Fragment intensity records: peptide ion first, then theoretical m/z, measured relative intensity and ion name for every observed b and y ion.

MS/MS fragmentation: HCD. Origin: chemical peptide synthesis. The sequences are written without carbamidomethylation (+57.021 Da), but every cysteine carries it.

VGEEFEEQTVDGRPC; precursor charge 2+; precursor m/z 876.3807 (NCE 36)
157.097  20 (b2); 179.048  7 (y1); 276.101  49 (y2);
286.140  20 (b3); 415.182  12 (b4); 432.202  4 (y3);
489.224  100 (y4); 562.251  2 (b5); 604.251  39 (y5);
691.293  2 (b6); 703.319  19 (y6); 787.360  1 (b14^2);
804.367  39 (y7); 932.425  23 (y8); 1061.468  37 (y9);
1190.511  29 (y10); 1320.559  3 (b12); 1337.579  20 (y11);
1466.622  6 (y12); 1652.686  1 (y14)

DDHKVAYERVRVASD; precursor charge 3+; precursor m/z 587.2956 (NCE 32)
134.045  11 (y1); 221.077  6 (y2); 231.061  5 (b2);
368.120  19 (b3); 401.730  7 (y7^2); 496.215  9 (b4);
547.783  5 (y9^2); 583.302  21 (y10^2); 632.836  77 (y11^2);
696.883  100 (y12^2); 765.413  8 (y13^2)

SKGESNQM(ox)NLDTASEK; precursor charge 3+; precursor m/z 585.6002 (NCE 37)
147.113  20 (y1); 182.097  1 (y3^2); 216.134  29 (b2);
273.156  3 (b3); 276.155  17 (y2); 302.140  14 (b6^2);
363.187  51 (y3); 366.170  12 (b7^2); 402.198  16 (b4);
434.225  28 (y4); 439.687  7 (b8^2); 489.230  10 (b5);
496.709  2 (b9^2); 512.734  1 (y9^2); 535.272  59 (y5);
553.251  3 (b10^2); 576.764  1 (y10^2); 603.273  19 (b6);
650.299  100 (y6); 677.301  1 (y12^2); 731.332  22 (b7);
763.383  28 (y7); 834.381  1 (y15^2); 877.426  31 (y8);
992.410  8 (b9); 1024.462  5 (y9)

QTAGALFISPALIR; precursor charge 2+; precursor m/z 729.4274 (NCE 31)
175.119  10 (y1); 230.114  24 (b2); 288.203  3 (y2);
301.151  10 (b3); 358.172  4 (b4); 401.287  2 (y3);
429.209  9 (b5); 458.784  1 (y8^2); 472.324  1 (y4);
542.293  4 (b6); 569.377  26 (y5); 656.409  71 (y6);
689.362  3 (b7); 769.493  69 (y7); 802.446  1 (b8);
889.478  1 (b9); 916.561  100 (y8); 1029.646  53 (y9);
1100.683  12 (y10); 1157.704  30 (y11); 1228.741  36 (y12);
1329.789  3 (y13)

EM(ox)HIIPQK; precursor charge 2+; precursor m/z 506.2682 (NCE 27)
147.113  22 (y1); 275.171  3 (y2); 277.085  10 (b2);
368.229  37 (y6^2); 372.224  100 (y3); 414.144  11 (b3);
441.747  13 (y7^2); 485.308  30 (y4); 527.228  27 (b4);
598.392  12 (y5); 640.312  39 (b5); 735.451  31 (y6);
737.365  3 (b6); 865.424  11 (b7)

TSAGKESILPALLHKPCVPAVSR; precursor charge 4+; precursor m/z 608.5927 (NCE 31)
175.119  2 (y1); 189.087  8 (b2); 260.124  1 (b3);
262.151  2 (y2); 265.158  14 (y5^2); 317.146  1 (b4);
331.161  1 (b7^2); 361.219  2 (y3); 384.210  1 (y10^3);
387.703  4 (b8^2); 421.905  2 (y11^3); 432.257  4 (y4);
443.234  6 (y8^2); 444.245  4 (b9^2); 445.241  3 (b5);
459.599  3 (y12^3); 483.278  2 (y13^3); 492.772  3 (b10^2);
507.282  9 (y9^2); 515.629  66 (y14^3); 516.303  29 (b15^3);
528.290  4 (b11^2); 529.309  34 (y5); 553.324  5 (y15^3);
574.283  3 (b6); 575.811  19 (y10^2); 584.832  1 (b12^2);
628.378  4 (y6); 632.353  15 (y11^2); 661.315  11 (b7);
688.895  16 (y12^2); 724.414  20 (y13^2); 724.749  2 (y20^3);
748.428  5 (y21^3); 772.940  100 (y14^2); 773.951  40 (b15^2);
774.399  46 (b8); 777.439  3 (y22^3); 788.408  2 (y7);
829.482  4 (y15^2); 885.461  36 (y8); 887.483  23 (b9);
902.493  1 (b17^2); 929.540  1 (y17^2); 952.027  2 (b18^2);
994.062  1 (y18^2); 1013.556  6 (y9); 1055.573  3 (b11);
1150.615  3 (y10); 1168.657  1 (b12)

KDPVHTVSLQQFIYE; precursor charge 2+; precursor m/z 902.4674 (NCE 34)
148.060  11 (y1); 244.129  37 (b2); 311.124  100 (y2);
341.182  1 (b3); 389.216  14 (b7^2); 424.208  7 (y3);
432.732  5 (b8^2); 440.250  16 (b4); 489.274  8 (b9^2);
553.304  38 (b10^2); 571.276  2 (y4); 577.309  24 (b5);
617.333  84 (b11^2); 678.357  9 (b6); 690.867  46 (b12^2);
747.409  9 (b13^2); 777.425  18 (b7); 828.941  2 (b14^2);
864.457  8 (b8); 940.477  1 (y7); 977.541  14 (b9);
1105.600  18 (b10); 1233.659  12 (b11); 1380.727  6 (b12)